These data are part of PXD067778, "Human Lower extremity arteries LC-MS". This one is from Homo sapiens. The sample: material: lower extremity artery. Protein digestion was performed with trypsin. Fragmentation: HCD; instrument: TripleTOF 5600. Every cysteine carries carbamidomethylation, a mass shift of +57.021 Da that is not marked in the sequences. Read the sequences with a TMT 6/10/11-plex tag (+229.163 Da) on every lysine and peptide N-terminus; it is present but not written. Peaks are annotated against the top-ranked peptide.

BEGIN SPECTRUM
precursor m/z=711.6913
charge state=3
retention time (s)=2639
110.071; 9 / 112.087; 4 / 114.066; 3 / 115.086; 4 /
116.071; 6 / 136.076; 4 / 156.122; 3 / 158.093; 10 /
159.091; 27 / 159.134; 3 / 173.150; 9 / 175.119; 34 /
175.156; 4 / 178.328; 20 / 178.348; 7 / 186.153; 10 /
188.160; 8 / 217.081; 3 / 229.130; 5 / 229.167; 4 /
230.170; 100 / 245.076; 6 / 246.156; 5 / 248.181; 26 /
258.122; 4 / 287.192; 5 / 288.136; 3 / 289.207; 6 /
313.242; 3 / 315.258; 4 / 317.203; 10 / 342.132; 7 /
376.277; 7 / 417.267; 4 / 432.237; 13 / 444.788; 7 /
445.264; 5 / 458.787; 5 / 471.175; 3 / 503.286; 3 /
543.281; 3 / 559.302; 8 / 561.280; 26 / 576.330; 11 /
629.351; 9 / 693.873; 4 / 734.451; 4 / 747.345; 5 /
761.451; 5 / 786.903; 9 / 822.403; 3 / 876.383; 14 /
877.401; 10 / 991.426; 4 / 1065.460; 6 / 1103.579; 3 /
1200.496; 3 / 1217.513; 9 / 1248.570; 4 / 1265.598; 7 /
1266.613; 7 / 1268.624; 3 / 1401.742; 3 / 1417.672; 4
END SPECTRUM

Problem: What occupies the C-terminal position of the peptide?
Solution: Arginine, written R.

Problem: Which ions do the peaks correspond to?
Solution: 175.119 = y_1 +R, 246.156 = y_2 +A, 432.237 = y_3 +W, 561.280 = y_4 +E, 747.345 = y_6 +AD, 876.383 = y_7 +E, 991.426 = y_8 +D, 1217.513 = y_10 +PE, 317.203 = b_1 +S, 445.264 = b_2 +Q, 559.302 = b_3 +N, 458.787 = b_4++ +K, 629.351 = b_7++ +PED, 693.873 = b_8++ +E, 786.903 = b_10++ +AD, 158.093 = y_1-NH3, 229.130 = y_2-NH3, 1200.496 = y_10-NH3, 289.207 = a_1, 417.267 = a_2, 342.132 = int. PED, 471.175 = int. PEDE, 112.087 = imm. R-NH3, 159.091 = imm. W, 230.170 = intact tag

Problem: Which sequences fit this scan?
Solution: SQNKPEDEADEWAR (near certain)

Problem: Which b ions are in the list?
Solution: b1, b2, b3, b4, b7, b8 and b10.

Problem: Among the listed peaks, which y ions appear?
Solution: y1, y2, y3, y4, y6, y7, y8 and y10.

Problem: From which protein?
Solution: LIM domain-binding protein 3 (LDB3, O75112), residues 252 to 265.

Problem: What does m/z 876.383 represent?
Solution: m/z 876.383 is y_7: the last 7 residues (EADEWAR), charge 1+.